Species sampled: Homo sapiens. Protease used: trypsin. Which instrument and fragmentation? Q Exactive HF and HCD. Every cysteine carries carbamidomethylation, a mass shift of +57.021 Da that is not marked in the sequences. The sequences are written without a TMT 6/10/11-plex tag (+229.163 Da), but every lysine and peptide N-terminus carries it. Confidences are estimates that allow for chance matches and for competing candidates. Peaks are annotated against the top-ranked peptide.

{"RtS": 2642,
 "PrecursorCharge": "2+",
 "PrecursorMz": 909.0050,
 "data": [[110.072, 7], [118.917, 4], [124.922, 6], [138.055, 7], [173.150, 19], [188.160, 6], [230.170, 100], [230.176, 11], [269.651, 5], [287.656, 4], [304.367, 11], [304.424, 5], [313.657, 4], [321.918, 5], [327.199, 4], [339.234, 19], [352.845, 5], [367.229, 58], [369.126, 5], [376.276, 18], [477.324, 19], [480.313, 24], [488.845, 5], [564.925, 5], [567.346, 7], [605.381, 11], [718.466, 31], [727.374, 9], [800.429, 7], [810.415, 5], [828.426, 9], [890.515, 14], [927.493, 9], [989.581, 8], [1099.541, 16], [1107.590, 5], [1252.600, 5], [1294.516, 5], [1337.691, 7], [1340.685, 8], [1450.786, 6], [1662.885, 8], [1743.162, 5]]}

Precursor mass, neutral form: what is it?
First m/z − 1.00728, then × 2: 1815.995 Da.

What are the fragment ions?
* 110.072 = imm. H
* 230.170 = whole tag
* 339.234 = a1
* 367.229 = b1
* 376.276 = y1
* 477.324 = y2
* 480.313 = b2
* 567.346 = b3
* 605.381 = y3
* 718.466 = y4
* 727.374 = b4
* 800.429 = a5
* 810.415 = b5-H2O
* 828.426 = b5
* 890.515 = y6
* 927.493 = b6
* 989.581 = y7
* 1099.541 = b8
* 1337.691 = y10
* 1340.685 = b10
* 1450.786 = y11

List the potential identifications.
HLSCTVGDLQTK
ID confidence: 0.99

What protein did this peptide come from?
RUN and FYVE domain-containing protein 1 (RUFY1, Q96T51), residues 317 to 328.